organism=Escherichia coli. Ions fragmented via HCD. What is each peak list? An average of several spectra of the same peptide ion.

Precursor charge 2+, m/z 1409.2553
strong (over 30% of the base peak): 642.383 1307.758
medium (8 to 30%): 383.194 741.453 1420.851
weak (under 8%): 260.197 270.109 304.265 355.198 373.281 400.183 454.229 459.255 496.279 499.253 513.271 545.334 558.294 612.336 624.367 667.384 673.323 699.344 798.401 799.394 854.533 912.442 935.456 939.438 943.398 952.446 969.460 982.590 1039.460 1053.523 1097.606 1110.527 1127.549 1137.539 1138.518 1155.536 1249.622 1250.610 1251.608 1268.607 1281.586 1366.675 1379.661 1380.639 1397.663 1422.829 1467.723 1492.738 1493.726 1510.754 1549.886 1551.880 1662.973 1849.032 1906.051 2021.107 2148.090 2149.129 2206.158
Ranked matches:
* (ac)-VINDKGENGWLEIPIDQLVPGDIIK (0.85)
* VINDK(ac)GENGWLEIPIDQLVPGDIIK (0.15)
Mods: acetylation on the N-terminus
Calculated monoisotopic mass: 2816.4960 Da
Intensity explained: 84%
Bonds covered: 17 of 24
From protein: Magnesium-transporting ATPase, P-type 1 (mgtA, P0ABB8)
Residues: 162-186
Order taken from the database: V1-K5, P14-I15, G21-D22, I24-K25
Annotation (first sequence):
642.383  y6+
1307.758  y12+
741.453  y7+
383.194  internal PGDI
1420.851  y13+
1662.973  y15+
1549.886  y14+
496.279  internal PGDII
1138.518  b10-NH3+
2149.129  y19+
1397.663  b12+
969.460  b9+
270.109  internal PGD
1097.606  y10+
1155.536  b10+
612.336  b5+
1268.607  b11+
1380.639  b12-NH3+
1493.726  b13-NH3+
798.401  b7+
1510.754  b13+
912.442  b8+
982.590  y9+
1906.051  y17+
454.229  internal PIDQ
624.367  y6-H2O+
1251.608  b11-NH3+
1127.549  a10+
373.281  y3+
1137.539  b10-H2O+
1250.610  b11-H2O+
952.446  b9-NH3+
854.533  y8+
1379.661  b12-H2O+
2206.158  y20+
1849.032  y16+
799.394  b7+ isotope
260.197  y2+
1492.738  b13-H2O+
699.344  b12++
545.334  y5+